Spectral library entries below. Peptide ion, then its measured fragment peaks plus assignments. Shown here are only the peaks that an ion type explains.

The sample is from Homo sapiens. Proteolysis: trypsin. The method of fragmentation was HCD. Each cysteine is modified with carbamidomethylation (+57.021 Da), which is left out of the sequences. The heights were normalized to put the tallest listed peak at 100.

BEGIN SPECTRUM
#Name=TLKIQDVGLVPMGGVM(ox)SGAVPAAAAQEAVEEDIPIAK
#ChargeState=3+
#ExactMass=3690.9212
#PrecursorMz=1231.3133
# M/Z	height	Annotation
1722.8917	83	y17
1508.8412	4	b15
1484.7627	12	y14 isotope
1483.7568	9	y14
1341.6884	13	y12
1313.1479	25	y27(2+)
1295.7428	6	b12
1213.6326	16	y11
1084.5938	21	y10
1067.6477	100	b10
1049.6328	9	b10-18
1013.5521	15	y9
985.5265	12	b20(2+)
968.5811	19	b9
935.9937	12	b19(2+)
914.4814	17	y8
861.9507	59	y17(2+)
798.4706	20	b7
785.4399	10	y7
656.4019	9	y6
589.2491	10	int. PMGGVM(ox)
584.3791	8	b5
541.3716	16	y5
510.2674	9	int. PAAAAQ
456.3178	4	b4
442.2131	8	int. PMGGV
428.2874	88	y4
382.2101	4	int. PAAAA
311.1719	11	int. PAAA
240.1347	12	int. PAA
218.1500	15	y2
147.1129	7	y1
129.1025	19	y1-18
END SPECTRUM
Confidence in the match: confident, 98%

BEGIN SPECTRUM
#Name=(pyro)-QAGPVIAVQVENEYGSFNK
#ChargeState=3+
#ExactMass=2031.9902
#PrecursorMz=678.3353
# M/Z	height	Annotation
1087.4657	10	y9
1069.4636	4	y9-18
958.4258	10	y8
941.4002	2	y8-17
847.4662	4	b9
844.3796	4	y7
719.4068	3	b8
715.3386	23	y6
648.7999	5	y11-18(2+)
620.3380	11	b7
552.2764	25	y5
549.3016	22	b6
521.3079	7	a6
495.2567	7	y4
436.2179	54	b5
412.2527	3	int. IAVQ
408.2229	100	y3
398.2392	4	int. AVQV
390.2133	5	y3-18
381.2487	3	int. PVIA
337.1494	17	b4
310.2111	4	int. PVI
309.1546	20	a4
299.1707	14	int. AVQ
284.1958	3	int. VIA
261.1548	10	y2
254.1485	3	int. GPV
244.1290	3	y2-17
244.0924	4	int. EN
229.1173	2	int. VE
228.1336	10	int. VQ
226.1197	6	int. AGP
226.0815	6	int. EN-18
211.1067	3	int. VE-18
200.1387	3	int. VQ-28
185.1283	6	int. IA
183.0759	3	b2
171.1122	6	int. AV
157.1332	2	int. IA-28
155.0813	8	a2
147.1123	4	y1
143.1174	7	int. AV-28
136.0754	9	imm. Y
130.0861	3	y1-17
129.1020	8	y1-18
120.0807	7	imm. F
END SPECTRUM
Confidence in the match: confident, 99%

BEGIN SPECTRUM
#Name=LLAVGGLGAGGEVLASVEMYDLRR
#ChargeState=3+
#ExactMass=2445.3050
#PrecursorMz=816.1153
# M/Z	height	Annotation
1335.6687	3	y11-17
1110.5800	26	y22(2+)
1075.0634	29	y21(2+)
1025.5283	100	y20(2+)
1016.5175	4	y20-18(2+)
997.0167	26	y19(2+)
969.0063	15	y18(2+) isotope
968.5078	11	y18(2+)
911.9628	64	y17(2+)
883.4536	15	y16(2+)
853.4337	3	y6
847.9316	25	y15(2+)
819.4199	7	y14(2+)
726.3894	7	y12(2+)
511.3252	5	b6
444.3060	16	y3
341.2218	4	int. LAVG
299.1728	5	int. GLGA
298.2137	41	b3
285.1565	4	int. AVGG
284.1971	6	int. LAV
244.0939	4	int. GGE
228.1349	6	int. AVG
227.1763	53	b2
214.1194	5	int. VGG
199.1812	31	a2
185.1289	5	int. LA
175.1196	10	y1
171.1134	5	int. AV
143.1185	10	int. AV-28
136.0763	10	imm. Y
END SPECTRUM
Confidence in the match: confident, 99%

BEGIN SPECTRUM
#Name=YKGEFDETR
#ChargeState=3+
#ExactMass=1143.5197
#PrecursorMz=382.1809
# M/Z	height	Annotation
853.3706	12	y7
835.3598	8	y7-18
667.3056	8	y5
625.2969	4	b5
520.2361	69	y4
502.2255	19	y4-18
491.2344	5	y8(2+)
478.2300	15	b4
460.2180	4	b4-18
450.2338	8	a4
405.2093	75	y3
387.1988	42	y3-18
349.1875	6	b3
325.1502	6	y5-18(2+)
315.1664	8	int. KGE
292.1657	13	b2
276.1669	97	y2
275.1393	7	b2-17
259.1400	14	y2-17
245.0770	7	int. DE
217.0824	6	int. DE-28
194.1030	5	y3-18(2+)
187.0715	9	int. GE
175.1192	49	y1
159.0766	9	int. GE-28
158.0927	20	y1-17
136.0758	100	imm. Y
120.0808	77	imm. F
END SPECTRUM
Confidence in the match: confident, 99%

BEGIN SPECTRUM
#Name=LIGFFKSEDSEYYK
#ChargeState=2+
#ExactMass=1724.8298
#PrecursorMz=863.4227
# M/Z	height	Annotation
1499.6703	28	y12
1295.5792	29	y10
1253.6031	10	b11
1148.5101	34	y9
1037.5355	9	b9
1020.4171	67	y8
1002.4116	12	y8-18
933.3849	17	y7
806.8817	7	y13(2+)
804.3386	10	y6
750.3402	15	y12(2+)
689.3141	26	y5
602.2836	8	y4
473.2401	29	y3
465.2500	8	int. IGFF
431.2648	15	b4
403.2707	26	a4
380.1461	8	int. SEY
352.1658	13	int. GFF
332.1089	7	int. SED
318.1817	15	int. IGF
310.1766	57	y2
292.1664	7	y2-18
284.1972	49	b3
276.1709	32	int. FK
227.1757	43	b2
217.0821	7	int. SE
205.0976	12	int. GF
199.1808	100	a2
177.1023	16	int. GF-28
147.1131	58	y1
136.0759	92	imm. Y
130.0864	32	y1-17
129.1024	74	y1-18
120.0808	40	imm. F
END SPECTRUM
Confidence in the match: confident, 99%

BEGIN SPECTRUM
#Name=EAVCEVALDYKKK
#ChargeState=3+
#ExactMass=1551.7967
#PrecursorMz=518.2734
# M/Z	height	Annotation
1093.6265	9	y9
964.5842	20	y8
865.5150	30	y7
794.4821	20	y6
681.3933	23	y5
676.8680	14	y11(2+)
627.3325	87	y10(2+)
618.3277	15	y10-18(2+)
566.3662	19	y4
547.3170	31	y9(2+)
538.3118	20	y9-18(2+)
482.7956	18	y8(2+)
460.1873	9	b4
433.2614	20	y7(2+)
418.5579	15	y10(3+)
389.1493	30	int. VCE
300.1559	9	b3
290.0807	45	int. CE
283.6877	9	y4(2+)
282.1451	10	b3-18
275.2079	9	y2
262.0859	16	int. CE-28
260.1068	13	int. VC
257.1983	8	y2-18
229.1185	7	int. EV
201.1236	15	int. EV-28
201.0874	22	b2
183.0766	27	b2-18
173.0923	27	a2
171.1131	8	int. AV
147.1129	34	y1
143.1181	14	int. AV-28
136.0759	35	imm. Y
133.0433	36	imm. C(cam)
130.0865	15	y1-17
129.1025	100	y1-18
102.0555	37	a1
END SPECTRUM
Confidence in the match: confident, 99%